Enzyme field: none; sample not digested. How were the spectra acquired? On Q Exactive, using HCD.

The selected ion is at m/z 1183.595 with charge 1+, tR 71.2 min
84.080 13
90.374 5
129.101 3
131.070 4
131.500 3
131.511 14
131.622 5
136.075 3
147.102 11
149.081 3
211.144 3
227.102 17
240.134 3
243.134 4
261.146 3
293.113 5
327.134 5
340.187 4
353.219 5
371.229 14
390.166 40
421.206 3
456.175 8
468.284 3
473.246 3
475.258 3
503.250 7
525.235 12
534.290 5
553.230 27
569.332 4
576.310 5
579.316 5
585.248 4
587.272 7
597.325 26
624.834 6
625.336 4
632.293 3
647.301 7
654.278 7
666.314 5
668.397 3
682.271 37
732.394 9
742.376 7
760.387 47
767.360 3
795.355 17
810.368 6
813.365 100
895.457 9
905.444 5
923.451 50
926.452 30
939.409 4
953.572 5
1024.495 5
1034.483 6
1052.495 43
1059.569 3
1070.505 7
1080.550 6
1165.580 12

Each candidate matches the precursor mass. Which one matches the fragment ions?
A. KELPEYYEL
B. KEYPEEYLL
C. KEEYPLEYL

A, which is KELPEYYEL. Matched b and y ions: 10 for A, 5 for B and 4 for C.

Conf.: 90%
Annotated peaks: 84.080 imm. K-NH3 | 136.075 imm. Y | 211.144 int(LP) | 227.102 int(PE) | 243.134 y2-H2O | 261.146 y2 | 293.113 int(EY) | 327.134 int(YY) | 340.187 int(ELP) | 371.229 b3 | 390.166 int(PEY) | 456.175 int(EYY) | 468.284 b4 | 503.250 int(LPEY) | 553.230 int(PEYY) | 569.332 a5 | 579.316 b5-H2O | 587.272 y4 | 597.325 b5 | 682.271 int(PEYYE) | 732.394 a6 | 742.376 b6-H2O | 760.387 b6 | 795.355 y6-H2O | 813.365 y6 | 895.457 a7 | 905.444 b7-H2O | 923.451 b7 | 926.452 y7 | 1024.495 a8 | 1034.483 b8-H2O | 1052.495 b8 | 1165.580 precursor-H2O